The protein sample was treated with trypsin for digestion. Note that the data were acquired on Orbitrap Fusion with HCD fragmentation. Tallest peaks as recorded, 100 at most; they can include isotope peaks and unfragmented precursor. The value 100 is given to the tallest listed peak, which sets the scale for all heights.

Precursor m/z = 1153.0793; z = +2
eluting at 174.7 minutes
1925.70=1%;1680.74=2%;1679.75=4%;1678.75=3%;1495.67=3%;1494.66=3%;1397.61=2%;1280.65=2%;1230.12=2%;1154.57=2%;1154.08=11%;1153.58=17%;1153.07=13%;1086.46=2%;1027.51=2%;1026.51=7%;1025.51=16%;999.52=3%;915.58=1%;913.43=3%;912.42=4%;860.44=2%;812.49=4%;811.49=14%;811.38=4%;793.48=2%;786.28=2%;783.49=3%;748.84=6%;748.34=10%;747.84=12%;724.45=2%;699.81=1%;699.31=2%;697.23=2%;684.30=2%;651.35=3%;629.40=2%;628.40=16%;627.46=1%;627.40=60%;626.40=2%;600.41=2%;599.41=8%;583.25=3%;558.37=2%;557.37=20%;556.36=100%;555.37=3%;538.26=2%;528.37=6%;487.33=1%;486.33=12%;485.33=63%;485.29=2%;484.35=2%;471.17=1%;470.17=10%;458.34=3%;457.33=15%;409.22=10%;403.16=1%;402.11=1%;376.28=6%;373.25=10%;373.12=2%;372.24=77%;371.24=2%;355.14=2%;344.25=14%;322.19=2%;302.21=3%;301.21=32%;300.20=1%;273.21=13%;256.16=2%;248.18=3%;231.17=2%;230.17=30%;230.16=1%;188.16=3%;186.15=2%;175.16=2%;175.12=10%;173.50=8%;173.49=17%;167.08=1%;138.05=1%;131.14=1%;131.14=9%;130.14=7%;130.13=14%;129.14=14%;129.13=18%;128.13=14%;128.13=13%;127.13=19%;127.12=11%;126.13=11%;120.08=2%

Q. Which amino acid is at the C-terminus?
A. Arginine, symbol R.

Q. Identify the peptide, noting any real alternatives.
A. (tmt)-AAIAAPSPPC(cam)DITC(cam)LESFR, 0.99

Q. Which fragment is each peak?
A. 175.12 -> y1, 322.19 -> y2, 409.22 -> y3, 538.26 -> y4, 651.35 -> y5, 811.38 -> y6, 912.42 -> y7, 1025.51 -> y8, 1397.61 -> y11, 699.31 -> y11²⁺, 1494.66 -> y12, 747.84 -> y12²⁺, 1678.75 -> y14, 301.21 -> b1, 372.24 -> b2, 485.33 -> b3, 556.36 -> b4, 627.40 -> b5, 724.45 -> b6, 811.49 -> b7, 1280.65 -> b11, 793.48 -> b7-H2O, 273.21 -> a1, 344.25 -> a2, 457.33 -> a3, 528.37 -> a4, 599.41 -> a5, 783.49 -> a7, 1153.07 -> precursor²⁺, 256.16 -> int AIA, 355.14 -> int PPC(cam), 373.12 -> int PC(cam)D, 403.16 -> int C(cam)LE, 470.17 -> int PPC(cam)D, 583.25 -> int PPC(cam)DI, 684.30 -> int PPC(cam)DIT, 120.08 -> Imm-F, 230.17 -> cleaved tag, 126.13 -> reporter, 127.12 -> reporter, 127.13 -> reporter, 128.13 -> reporter, 128.13 -> reporter, 129.13 -> reporter, 129.14 -> reporter, 130.13 -> reporter, 130.14 -> reporter, 131.14 -> reporter, 131.14 -> reporter, 231.17 -> cleaved tag iso1, 302.21 -> b1 iso1, 373.25 -> b2 iso1, 458.34 -> a3 iso1, 471.17 -> int PPC(cam)D iso1, 486.33 -> b3 iso1, 487.33 -> b3 iso2, 557.37 -> b4 iso1, 558.37 -> b4 iso2, 600.41 -> a5 iso1, 628.40 -> b5 iso1, 629.40 -> b5 iso2, 699.81 -> y11²⁺ iso1, 748.34 -> y12²⁺ iso1, 748.84 -> y12²⁺ iso2, 812.49 -> b7 iso1, 913.43 -> y7 iso1, 1026.51 -> y8 iso1, 1027.51 -> y8 iso2, 1153.58 -> precursor²⁺ iso1, 1154.08 -> precursor²⁺ iso2, 1154.57 -> precursor²⁺ iso3, 1495.67 -> y12 iso1, 1679.75 -> y14 iso1, 1680.74 -> y14 iso2